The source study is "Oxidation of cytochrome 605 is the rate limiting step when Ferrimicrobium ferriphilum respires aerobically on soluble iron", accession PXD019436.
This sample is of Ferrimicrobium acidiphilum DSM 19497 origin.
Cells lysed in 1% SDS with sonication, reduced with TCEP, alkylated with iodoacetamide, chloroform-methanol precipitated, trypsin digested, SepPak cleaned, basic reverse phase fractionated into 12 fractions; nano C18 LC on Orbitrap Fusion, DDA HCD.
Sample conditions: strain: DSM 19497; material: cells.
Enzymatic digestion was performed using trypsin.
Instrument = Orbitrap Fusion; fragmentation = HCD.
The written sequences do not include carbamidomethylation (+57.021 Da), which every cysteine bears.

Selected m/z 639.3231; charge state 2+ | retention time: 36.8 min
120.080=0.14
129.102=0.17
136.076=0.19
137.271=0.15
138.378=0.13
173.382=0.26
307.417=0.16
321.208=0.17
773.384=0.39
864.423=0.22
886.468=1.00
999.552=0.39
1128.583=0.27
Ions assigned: 773.384 b7; 886.468 b8 +L; 999.552 b9 +L; 1128.583 b10 +E
Putative peptide: TREGTDLLLEM
Confidence: 80%
Alternatives: something unlisted [20%]